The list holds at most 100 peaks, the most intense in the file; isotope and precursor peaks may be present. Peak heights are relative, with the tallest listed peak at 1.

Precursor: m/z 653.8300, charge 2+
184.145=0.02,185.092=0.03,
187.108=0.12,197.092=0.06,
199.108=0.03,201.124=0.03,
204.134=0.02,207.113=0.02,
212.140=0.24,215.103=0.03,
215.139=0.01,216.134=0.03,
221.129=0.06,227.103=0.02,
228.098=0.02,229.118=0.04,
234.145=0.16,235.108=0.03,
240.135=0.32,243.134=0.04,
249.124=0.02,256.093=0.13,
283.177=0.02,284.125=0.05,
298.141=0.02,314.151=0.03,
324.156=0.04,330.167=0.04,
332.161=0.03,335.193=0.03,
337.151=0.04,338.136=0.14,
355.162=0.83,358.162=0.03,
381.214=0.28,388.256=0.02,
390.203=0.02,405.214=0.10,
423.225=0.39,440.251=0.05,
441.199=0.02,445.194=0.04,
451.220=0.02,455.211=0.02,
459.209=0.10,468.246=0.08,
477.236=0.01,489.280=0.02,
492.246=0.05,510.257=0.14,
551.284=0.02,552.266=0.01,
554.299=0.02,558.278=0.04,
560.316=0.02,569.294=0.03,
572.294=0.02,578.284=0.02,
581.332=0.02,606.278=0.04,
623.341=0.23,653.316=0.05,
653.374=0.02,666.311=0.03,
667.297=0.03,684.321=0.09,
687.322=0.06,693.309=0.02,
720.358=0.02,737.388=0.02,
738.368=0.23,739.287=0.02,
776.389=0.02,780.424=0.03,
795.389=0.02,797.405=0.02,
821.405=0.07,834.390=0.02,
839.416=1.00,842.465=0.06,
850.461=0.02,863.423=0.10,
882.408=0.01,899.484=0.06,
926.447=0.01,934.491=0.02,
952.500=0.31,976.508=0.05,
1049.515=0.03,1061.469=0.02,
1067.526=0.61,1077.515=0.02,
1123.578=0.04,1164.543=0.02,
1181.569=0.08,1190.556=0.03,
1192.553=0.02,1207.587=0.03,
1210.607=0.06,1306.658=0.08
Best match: [+26.0157]-VNDITDLEFSK
Posterior probability: 60%
Peaks accounted for:
y2	234.145
y3	381.214
y4	510.257
y5	623.341
y6	738.368
y7	839.416
y8	952.500
y9	1067.526
y10	1181.569
b2	240.135
b3	355.162
b4	468.246
b5	569.294
b6	684.321
b7	797.405
b8	926.447
y2-H2O	216.134
y4-H2O	492.246
y6-H2O	720.358
y7-H2O	821.405
y8-H2O	934.491
y9-H2O	1049.515
y10-NH3	1164.543
b3-H2O	337.151
b3-NH3	338.136
b4-NH3	451.220
b5-H2O	551.284
b5-NH3	552.266
b6-H2O	666.311
b6-NH3	667.297
a2	212.140
a4	440.251
prec	1306.658
internal DI-CO	201.124
internal FS-CO	207.113
internal IT	215.139
internal DI	229.118
internal FS	235.108
internal LE	243.134
internal DIT	330.167
internal DLE	358.162
internal LEF	390.203
internal DITD	445.194
internal TDLE	459.209
internal LEFS	477.236

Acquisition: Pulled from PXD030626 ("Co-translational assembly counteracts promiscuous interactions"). Organism of origin: Saccharomyces cerevisiae. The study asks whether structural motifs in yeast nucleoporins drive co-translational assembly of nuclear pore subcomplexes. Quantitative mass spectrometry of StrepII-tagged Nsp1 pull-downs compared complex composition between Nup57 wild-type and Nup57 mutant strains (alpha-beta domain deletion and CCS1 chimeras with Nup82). The sample: material: affinity pull-down eluate. Cleaved with trypsin. The mass spectrometer was Orbitrap Fusion Lumos. Note that fragments of known charge are reported as if singly charged.